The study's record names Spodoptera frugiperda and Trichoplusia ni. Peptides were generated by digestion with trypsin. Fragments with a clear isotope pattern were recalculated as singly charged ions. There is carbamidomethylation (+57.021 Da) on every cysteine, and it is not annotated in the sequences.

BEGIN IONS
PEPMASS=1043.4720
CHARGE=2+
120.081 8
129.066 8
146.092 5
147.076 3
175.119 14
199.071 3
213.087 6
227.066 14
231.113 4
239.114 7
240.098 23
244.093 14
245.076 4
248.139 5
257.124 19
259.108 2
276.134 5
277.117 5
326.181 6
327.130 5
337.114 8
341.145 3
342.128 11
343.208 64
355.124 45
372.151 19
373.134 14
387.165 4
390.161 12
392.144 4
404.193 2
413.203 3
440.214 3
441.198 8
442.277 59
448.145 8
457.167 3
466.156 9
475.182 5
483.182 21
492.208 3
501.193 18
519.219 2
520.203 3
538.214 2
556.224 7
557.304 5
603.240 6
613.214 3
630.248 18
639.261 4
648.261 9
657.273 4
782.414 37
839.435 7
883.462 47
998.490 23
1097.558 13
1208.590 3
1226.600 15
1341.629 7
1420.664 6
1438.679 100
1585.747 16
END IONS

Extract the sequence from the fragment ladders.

The neutral mass is 2084.929 Da for the 2+ precursor at m/z 1043.4720.

y series read C-terminus first; origin at water plus a proton (19.018):
y1 175.119: +156.101 = R
y3 343.208: +168.089 = possibly A + P (order not shown)
y4 442.277: +99.069 = V
y5 557.304: +115.027 = D
y7 782.414: +225.110 = possibly P + Q (order not shown)
y8 883.462: +101.048 = T
y9 998.490: +115.028 = D
y10 1097.558: +99.068 = V
y11 1226.600: +129.042 = E
y12 1341.629: +115.029 = D
y13 1438.679: +97.050 = P
y14 1585.747: +147.068 = F
Remaining mass between the last y ion and MH+: 500.19 = an unassigned stretch

b ladder, read from the N-terminal end, beginning with a proton (1.007):
b2 245.076: +244.069 = possibly D + E, or M(+15.99) + P (order not shown)
b3 373.134: +128.058 = Q
b4 501.193: +128.059 = Q
b5 648.261: +147.068 = F

What the steps support is [244.069]QQFPDEVDT[225.110]DV[168.089]R; they leave the rest open.

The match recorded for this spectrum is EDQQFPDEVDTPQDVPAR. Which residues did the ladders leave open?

ED accounts for the 244.069 gap (calc. 244.070).
PQ accounts for the 225.110 gap (calc. 225.111).
PA accounts for the 168.089 gap (calc. 168.090).
Calculated mass 2084.929 Da; observed 2084.929 Da.

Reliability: 99%
Ions assigned:
Imm-F: 120.081
y1: 175.119
internal PD: 213.087
b2-H2O: 227.066
internal DQ: 244.093
b2: 245.076
internal QF-CO: 248.139
internal QQ: 257.124
internal QF: 276.134
y3-NH3: 326.181
internal PQD: 341.145
internal PDE: 342.128
y3: 343.208
b3-H2O: 355.124
internal DQQ: 372.151
b3: 373.134
internal QQF: 404.193
internal VDTP: 413.203
internal PQDV: 440.214
internal PDEV: 441.198
y4: 442.277
b4-H2O: 483.182
b4: 501.193
internal DQQF: 519.219
internal PDEVD: 556.224
y5: 557.304
b5-H2O: 630.248
b5: 648.261
internal PDEVDT: 657.273
y7: 782.414
y8: 883.462
y9: 998.490
y10: 1097.558
y11-H2O: 1208.590
y11: 1226.600
y12: 1341.629
y13-H2O: 1420.664
y13: 1438.679
y14: 1585.747